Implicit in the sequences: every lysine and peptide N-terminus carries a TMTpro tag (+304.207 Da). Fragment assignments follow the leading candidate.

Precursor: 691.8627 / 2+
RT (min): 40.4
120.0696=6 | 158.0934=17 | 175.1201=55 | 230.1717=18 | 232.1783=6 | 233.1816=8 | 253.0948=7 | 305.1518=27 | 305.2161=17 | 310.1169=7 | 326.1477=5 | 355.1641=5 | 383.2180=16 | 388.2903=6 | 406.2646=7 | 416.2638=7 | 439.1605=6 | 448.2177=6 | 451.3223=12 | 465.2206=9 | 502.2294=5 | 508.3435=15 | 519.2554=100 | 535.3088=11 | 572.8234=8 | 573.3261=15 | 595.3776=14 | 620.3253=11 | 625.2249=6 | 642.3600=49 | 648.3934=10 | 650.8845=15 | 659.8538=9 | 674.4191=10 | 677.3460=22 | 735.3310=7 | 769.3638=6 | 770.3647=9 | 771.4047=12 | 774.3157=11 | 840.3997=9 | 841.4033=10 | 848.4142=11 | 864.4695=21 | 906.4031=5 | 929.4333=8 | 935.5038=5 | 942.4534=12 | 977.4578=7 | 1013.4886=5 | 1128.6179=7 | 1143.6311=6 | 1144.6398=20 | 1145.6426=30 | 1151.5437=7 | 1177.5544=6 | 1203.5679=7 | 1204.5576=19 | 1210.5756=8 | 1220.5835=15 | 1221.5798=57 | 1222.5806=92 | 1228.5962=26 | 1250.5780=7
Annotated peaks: 519.2554 -> y(5); 175.1201 -> y(1); 864.4695 -> b(5); 305.2161 -> cleaved tag; 158.0934 -> y(1)-NH3; 848.4142 -> y(8); 535.3088 -> b(2); 648.3934 -> b(3); 406.2646 -> b(1); 735.3310 -> y(7); 977.4578 -> y(9); 448.2177 -> y(4); 935.5038 -> b(6); 502.2294 -> y(5)-NH3
Best match: TELTDASGER, 99%
Mods: only the fixed ones | Calculated mass: 1381.7010 Da | Mass error: +7.1 ppm | Share of listed intensity explained: 28% | Protein's organism: Mus musculus

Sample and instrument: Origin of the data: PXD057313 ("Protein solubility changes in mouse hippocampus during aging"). The sample is from Mus musculus. The sample: run type: fraction series; material: hippocampus; fraction: 20. Protein digestion was performed with trypsin. Spectra were acquired by HCD fragmentation; the instrument was Orbitrap Exploris 480.